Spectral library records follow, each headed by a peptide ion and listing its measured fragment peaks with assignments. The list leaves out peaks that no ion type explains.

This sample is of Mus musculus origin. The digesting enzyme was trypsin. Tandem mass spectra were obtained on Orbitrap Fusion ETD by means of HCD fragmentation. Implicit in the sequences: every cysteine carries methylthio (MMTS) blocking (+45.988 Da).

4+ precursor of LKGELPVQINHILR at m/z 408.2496
158.09 9 y1-NH3
175.12 67 y1
242.19 10 b2
269.68 16 y4++
271.18 9 y2-NH3
282.18 14 b3-NH3
288.20 43 y2
300.16 8 int GEL
315.17 9 int KGE
318.19 10 y5-NH3++
325.19 14 int PVQ
326.70 12 y5++
365.19 20 int INH
383.24 15 y6++
400.26 15 a4
401.29 46 y3
410.24 10 b4-H2O
428.25 39 b4
438.76 60 y7-NH3++
447.27 10 y7++
496.81 11 y8++
513.34 13 a5
538.35 45 y4
541.34 42 b5
635.36 18 y5-NH3
638.39 8 b6
652.39 100 y5
748.45 8 y6-NH3
765.47 59 y6
876.51 20 y7-NH3
893.53 42 y7
992.60 11 y8
Certainty: 0.99

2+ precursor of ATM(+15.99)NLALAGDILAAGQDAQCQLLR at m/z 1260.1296
175.12 41 y1
286.14 14 int GDI
483.26 17 b5-CH4SO
519.27 16 a5
547.26 30 b5
600.28 16 b6-H2O
601.26 22 b6-NH3
618.29 29 b6
661.31 14 y5-NH3
713.38 13 b7-H2O
714.35 19 b7-NH3
731.38 25 b7
784.41 16 b8-H2O
785.39 21 b8-NH3
802.42 30 b8
806.41 23 y6
877.44 46 y7
974.47 14 b10
1070.53 20 b11-NH3
1177.56 93 y10
1248.59 73 y11
1251.13 41 parent-H2O++
1319.63 100 y12
1432.71 58 y13
1545.79 53 y14
1660.83 23 y15
1717.85 71 y16
1788.90 54 y17
1901.97 35 y18
1973.01 24 y19
Certainty: 0.90

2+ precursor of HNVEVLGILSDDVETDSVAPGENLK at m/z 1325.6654
129.10 5 y1-H2O
147.11 3 y1
214.12 7 int NV
235.08 5 b2-NH3
252.11 24 b2
260.20 4 y2
333.17 6 b3-H2O
343.16 4 int NVE
351.18 15 b3
374.24 7 y3
398.17 6 int PGEN
452.22 5 a4
480.22 25 b4
511.25 10 int PGENL
551.30 10 a5
579.29 35 b5
639.35 5 y6-H2O
640.33 7 y6-NH3
657.36 100 y6
675.35 5 b6-NH3
692.37 35 b6
710.39 5 y7-H2O
728.40 50 y7
749.39 24 b7
827.46 4 y8
834.48 10 a8
862.48 34 b8
914.49 19 y9
975.56 22 b9
1130.56 13 y11
1177.63 5 b11
1292.65 11 b12
1316.66 8 parent-H2O++
1391.70 8 b13
1675.77 13 y16
1736.83 5 b16
1788.85 17 y17
1958.97 10 y19
1993.99 12 b19
Certainty: 0.99